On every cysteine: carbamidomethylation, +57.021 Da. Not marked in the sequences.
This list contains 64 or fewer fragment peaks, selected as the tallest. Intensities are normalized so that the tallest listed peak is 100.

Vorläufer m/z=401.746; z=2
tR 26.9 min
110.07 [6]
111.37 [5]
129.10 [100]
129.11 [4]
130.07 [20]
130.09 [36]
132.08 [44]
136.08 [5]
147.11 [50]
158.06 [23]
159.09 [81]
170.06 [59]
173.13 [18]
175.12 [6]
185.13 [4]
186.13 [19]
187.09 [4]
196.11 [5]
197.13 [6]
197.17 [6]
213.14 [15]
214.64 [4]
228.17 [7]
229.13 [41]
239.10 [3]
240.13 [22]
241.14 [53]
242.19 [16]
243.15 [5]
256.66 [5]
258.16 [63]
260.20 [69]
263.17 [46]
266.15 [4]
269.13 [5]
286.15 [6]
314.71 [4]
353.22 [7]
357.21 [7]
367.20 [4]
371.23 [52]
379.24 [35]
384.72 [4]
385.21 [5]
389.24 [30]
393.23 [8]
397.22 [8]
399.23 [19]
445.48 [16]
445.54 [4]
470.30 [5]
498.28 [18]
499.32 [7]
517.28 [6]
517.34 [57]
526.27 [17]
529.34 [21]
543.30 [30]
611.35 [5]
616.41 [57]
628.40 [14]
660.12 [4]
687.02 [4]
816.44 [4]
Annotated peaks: 147.11 [y(1) +K], 260.20 [y(2) +L], 389.24 [y(3) +E], 517.34 [y(4) +K], 616.41 [y(5) +V], 286.15 [b(2) +WV], 543.30 [b(4) +KE], 129.10 [y(1)-H2O], 130.09 [y(1)-NH3], 242.19 [y(2)-H2O], 371.23 [y(3)-H2O], 499.32 [y(4)-H2O], 397.22 [b(3)-NH3], 526.27 [b(4)-NH3], 258.16 [a(2)], 393.23 [precursor-NH3++], 228.17 [int(VK)], 357.21 [int(VKE)], 470.30 [int(VKEL)], 159.09 [imm. W]
Interpretation: WVKELK
Assignment confidence: 99%
Not ruled out: none close
Explained intensity: 54% | Source protein: Ras-related protein Rab-31 (RAB31, Q13636) | Residues whose order the peaks leave open: none

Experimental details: The biological material was derived from Homo sapiens. Protease for the digest: trypsin. The fragments were produced by HCD.